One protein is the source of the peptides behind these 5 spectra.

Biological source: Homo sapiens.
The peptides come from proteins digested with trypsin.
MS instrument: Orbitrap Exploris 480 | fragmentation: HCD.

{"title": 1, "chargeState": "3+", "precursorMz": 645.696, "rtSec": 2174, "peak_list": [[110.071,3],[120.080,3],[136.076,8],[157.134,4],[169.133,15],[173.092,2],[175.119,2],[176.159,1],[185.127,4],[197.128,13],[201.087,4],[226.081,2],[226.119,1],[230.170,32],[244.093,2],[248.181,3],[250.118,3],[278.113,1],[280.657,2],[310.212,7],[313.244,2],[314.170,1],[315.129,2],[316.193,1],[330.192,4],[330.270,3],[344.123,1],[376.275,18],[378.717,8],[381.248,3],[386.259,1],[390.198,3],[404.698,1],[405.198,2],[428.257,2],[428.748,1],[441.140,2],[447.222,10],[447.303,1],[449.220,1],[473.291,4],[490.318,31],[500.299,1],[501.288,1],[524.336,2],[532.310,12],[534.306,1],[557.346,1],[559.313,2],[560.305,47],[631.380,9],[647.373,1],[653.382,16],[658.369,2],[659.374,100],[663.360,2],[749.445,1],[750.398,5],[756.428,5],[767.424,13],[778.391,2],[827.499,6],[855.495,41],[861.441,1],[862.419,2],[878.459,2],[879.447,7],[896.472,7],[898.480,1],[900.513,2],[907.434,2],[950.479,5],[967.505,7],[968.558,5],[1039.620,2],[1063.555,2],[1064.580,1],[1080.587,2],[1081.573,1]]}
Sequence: [+229.1629]-C[+57.0215]GLVPVLAENYNK[+229.1629] (confidence 99%)
Peak labels:
immonium Y	136.076
int LA-CO	157.134
int VP-CO	169.133
int AE-CO	173.092
int LA	185.127
int VP	197.128
int AE	201.087
int EN-H2O	226.081
intact tag	230.170
int EN	244.093
int NY-CO	250.118
int NY	278.113
int LVP	310.212
int LAE	314.170
int AEN	315.129
y(1)	376.275
int PVLA	381.248
b(1)	390.198
b(2)	447.222
y(2)-NH3	473.291
y(2)	490.318
a(3)	532.310
b(3)	560.305
a(4)	631.380
y(3)	653.382
b(4)	659.374
y(4)-NH3	750.398
b(5)	756.428
y(4)	767.424
a(6)	827.499
b(6)	855.495
y(5)-H2O	878.459
y(5)-NH3	879.447
y(5)	896.472
y(6)-NH3	950.479
y(6)	967.505
b(8)	1039.620
y(7)-NH3	1063.555
y(7)	1080.587

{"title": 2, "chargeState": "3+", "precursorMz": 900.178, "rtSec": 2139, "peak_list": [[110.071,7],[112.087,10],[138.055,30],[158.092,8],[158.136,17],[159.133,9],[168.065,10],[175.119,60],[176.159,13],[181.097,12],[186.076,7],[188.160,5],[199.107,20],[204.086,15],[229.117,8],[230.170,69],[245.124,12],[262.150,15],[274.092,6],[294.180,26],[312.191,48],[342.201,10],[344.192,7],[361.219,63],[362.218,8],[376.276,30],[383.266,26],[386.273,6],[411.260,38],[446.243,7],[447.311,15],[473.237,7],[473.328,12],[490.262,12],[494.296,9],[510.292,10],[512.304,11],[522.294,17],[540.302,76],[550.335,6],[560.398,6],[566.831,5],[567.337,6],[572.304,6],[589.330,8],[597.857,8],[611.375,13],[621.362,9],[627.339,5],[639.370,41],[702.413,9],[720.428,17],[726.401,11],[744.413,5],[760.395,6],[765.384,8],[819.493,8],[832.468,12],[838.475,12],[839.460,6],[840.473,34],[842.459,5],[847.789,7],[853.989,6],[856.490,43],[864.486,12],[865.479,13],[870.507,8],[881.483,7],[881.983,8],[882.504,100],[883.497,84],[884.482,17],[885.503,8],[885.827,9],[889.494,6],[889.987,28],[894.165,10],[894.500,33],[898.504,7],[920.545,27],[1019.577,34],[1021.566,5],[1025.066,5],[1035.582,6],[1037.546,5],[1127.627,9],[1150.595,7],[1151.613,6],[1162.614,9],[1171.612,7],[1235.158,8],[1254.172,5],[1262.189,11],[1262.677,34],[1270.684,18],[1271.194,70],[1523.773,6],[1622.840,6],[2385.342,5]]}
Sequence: [+229.1629]-SETK[+229.1629]DLLFRDDTVC[+57.0215]LAK[+229.1629] (confidence 99%)
Peak labels:
immonium R-NH3	112.087
intact tag	230.170
y(1)	376.276
b(2)	446.243
y(2)	447.311
b(5)²⁺	510.292
y(3)	560.398
b(6)²⁺	566.831
b(6)²⁺ iso1	567.337
y(4)-H2O	702.413
y(4)	720.428
y(5)	819.493
b(10)²⁺	832.468
y(12)²⁺	840.473
b(11)-NH3²⁺	881.483
b(11)-NH3²⁺ iso1	881.983
b(11)²⁺	889.987
parent-H2O³⁺	894.165
parent-NH3³⁺	894.500
y(6)	920.545
b(5)	1019.577
y(7)	1035.582
y(8)	1150.595

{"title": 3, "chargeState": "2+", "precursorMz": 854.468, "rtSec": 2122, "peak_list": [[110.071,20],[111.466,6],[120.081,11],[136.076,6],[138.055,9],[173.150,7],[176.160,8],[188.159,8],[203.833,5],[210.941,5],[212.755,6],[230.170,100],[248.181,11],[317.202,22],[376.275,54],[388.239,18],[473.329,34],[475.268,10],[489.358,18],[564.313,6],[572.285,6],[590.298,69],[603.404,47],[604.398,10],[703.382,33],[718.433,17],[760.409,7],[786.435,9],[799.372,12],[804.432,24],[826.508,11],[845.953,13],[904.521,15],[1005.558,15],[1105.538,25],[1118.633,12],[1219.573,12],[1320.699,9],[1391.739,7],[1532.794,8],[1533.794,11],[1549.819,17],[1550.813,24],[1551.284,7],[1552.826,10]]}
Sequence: [+229.1629]-SASDLTWDNLK[+229.1629] (confidence 99%)
Peak labels:
intact tag	230.170
b(1)	317.202
y(1)	376.275
b(2)	388.239
b(3)	475.268
y(2)	489.358
b(4)-H2O	572.285
b(4)	590.298
y(3)	603.404
b(5)	703.382
y(4)	718.433
b(6)	804.432
parent-NH3²⁺	845.953
y(5)	904.521
y(6)	1005.558
b(8)	1105.538
y(7)	1118.633
b(9)	1219.573
y(9)	1320.699
y(10)	1391.739

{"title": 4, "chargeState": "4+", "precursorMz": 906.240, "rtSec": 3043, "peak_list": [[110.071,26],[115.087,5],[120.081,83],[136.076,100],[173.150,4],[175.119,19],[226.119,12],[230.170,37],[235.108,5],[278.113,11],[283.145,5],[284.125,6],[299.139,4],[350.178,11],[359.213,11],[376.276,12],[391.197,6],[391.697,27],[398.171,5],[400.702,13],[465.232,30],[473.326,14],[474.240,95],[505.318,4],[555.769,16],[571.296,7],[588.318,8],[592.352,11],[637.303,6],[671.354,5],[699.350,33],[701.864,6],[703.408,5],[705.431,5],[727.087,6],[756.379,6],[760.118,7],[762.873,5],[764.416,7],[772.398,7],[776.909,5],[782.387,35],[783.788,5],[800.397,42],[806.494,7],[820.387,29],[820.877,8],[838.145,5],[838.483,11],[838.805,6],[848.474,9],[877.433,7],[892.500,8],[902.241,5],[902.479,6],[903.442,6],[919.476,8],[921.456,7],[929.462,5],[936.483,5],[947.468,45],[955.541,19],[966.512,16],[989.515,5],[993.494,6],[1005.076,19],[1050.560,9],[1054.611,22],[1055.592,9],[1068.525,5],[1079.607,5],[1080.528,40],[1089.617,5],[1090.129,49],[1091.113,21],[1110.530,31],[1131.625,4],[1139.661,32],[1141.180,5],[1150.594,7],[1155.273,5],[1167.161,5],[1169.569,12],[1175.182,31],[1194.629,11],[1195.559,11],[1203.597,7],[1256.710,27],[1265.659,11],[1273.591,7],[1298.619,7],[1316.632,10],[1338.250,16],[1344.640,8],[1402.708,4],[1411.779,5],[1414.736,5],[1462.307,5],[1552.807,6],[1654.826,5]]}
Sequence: [+229.1629]-EDPQTFYYAVAVVK[+229.1629]K[+229.1629]DSGFQMNQLR (confidence 99%)
Peak labels:
immonium F	120.081
immonium Y	136.076
y(1)	175.119
int PQ	226.119
intact tag	230.170
int YA	235.108
b(1)	359.213
int YYA	398.171
b(2)	474.240
b(3)	571.296
int PQTFY	637.303
a(4)	671.354
b(4)	699.350
y(14)³⁺	703.408
y(15)³⁺	727.087
y(16)³⁺	760.118
y(11)²⁺	776.909
b(5)-H2O	782.387
y(17)³⁺	783.788
b(5)	800.397
y(18)³⁺	838.145
y(18)³⁺ iso1	838.483
y(19)³⁺	892.500
a(6)	919.476
b(6)-H2O	929.462
y(7)	936.483
b(6)	947.468
y(12)²⁺	955.541
y(8)	993.494
y(13)²⁺	1005.076
y(14)²⁺	1054.611
y(9)	1080.528
y(15)²⁺	1090.129
b(7)	1110.530
y(16)²⁺	1139.661
y(17)²⁺	1175.182
y(10)	1195.559
y(18)²⁺	1256.710
b(8)	1273.591
a(9)	1316.632
y(19)²⁺	1338.250
b(9)	1344.640
y(20)²⁺	1411.779
y(21)²⁺	1462.307
y(11)	1552.807

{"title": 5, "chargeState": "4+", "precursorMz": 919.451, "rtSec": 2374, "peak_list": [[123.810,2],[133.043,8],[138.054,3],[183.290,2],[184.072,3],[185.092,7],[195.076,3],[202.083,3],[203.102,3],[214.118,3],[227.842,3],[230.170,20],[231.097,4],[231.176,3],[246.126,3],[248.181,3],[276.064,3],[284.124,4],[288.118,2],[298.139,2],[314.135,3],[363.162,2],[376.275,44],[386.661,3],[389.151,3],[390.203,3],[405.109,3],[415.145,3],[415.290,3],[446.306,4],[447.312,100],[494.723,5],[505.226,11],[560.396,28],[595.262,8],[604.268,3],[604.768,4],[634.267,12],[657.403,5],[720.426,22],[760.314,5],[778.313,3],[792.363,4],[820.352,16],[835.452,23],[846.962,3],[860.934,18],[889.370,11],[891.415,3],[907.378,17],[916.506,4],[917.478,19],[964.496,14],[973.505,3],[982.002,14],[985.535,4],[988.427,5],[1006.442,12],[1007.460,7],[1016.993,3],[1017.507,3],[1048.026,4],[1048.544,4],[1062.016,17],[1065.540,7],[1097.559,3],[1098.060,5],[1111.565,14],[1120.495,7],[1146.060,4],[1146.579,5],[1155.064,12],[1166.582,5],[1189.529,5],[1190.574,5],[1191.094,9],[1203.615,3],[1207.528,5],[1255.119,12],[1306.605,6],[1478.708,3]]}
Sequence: [+229.1629]-C[+57.0215]DEWSVNSVGK[+229.1629]IEC[+57.0215]VSAETTEDC[+57.0215]IAK[+229.1629] (confidence 99%)
Peak labels:
immonium C(cam)	133.043
int NS-H2O	184.072
int TT-H2O	185.092
int NS	202.083
int TT	203.102
int VN	214.118
intact tag	230.170
int ET	231.097
int DC[+57.0215]	276.064
int SAE	288.118
y(1)	376.275
int EC[+57.0215]V	389.151
b(1)	390.203
int EDC[+57.0215]	405.109
y(2)	447.312
b(2)	505.226
y(3)	560.396
b(3)	634.267
y(4)	720.426
b(4)	820.352
y(5)	835.452
b(11)²⁺	860.934
b(5)-H2O	889.370
b(5)	907.378
b(12)²⁺	917.478
y(6)	964.496
b(13)²⁺	982.002
b(6)-H2O	988.427
b(6)	1006.442
b(14)²⁺	1062.016
y(7)	1065.540
b(15)²⁺	1111.565
b(7)	1120.495
b(16)-H2O²⁺	1146.060
b(16)²⁺	1155.064
y(8)	1166.582
b(8)-H2O	1189.529
b(17)²⁺	1190.574
b(8)	1207.528
b(18)²⁺	1255.119
b(9)	1306.605

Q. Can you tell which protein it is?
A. Serotransferrin (TF, P02787).

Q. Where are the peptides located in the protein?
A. EDPQTFYYAVAVVKKDSGFQMNQLR (108-132), CDEWSVNSVGKIECVSAETTEDCIAK (374-399), CGLVPVLAENYNK (421-433), SASDLTWDNLK (454-464), SETKDLLFRDDTVCLAK (643-659).

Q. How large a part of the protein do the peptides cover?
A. The sequence coverage is 92 of 698 residues, equal to 13%.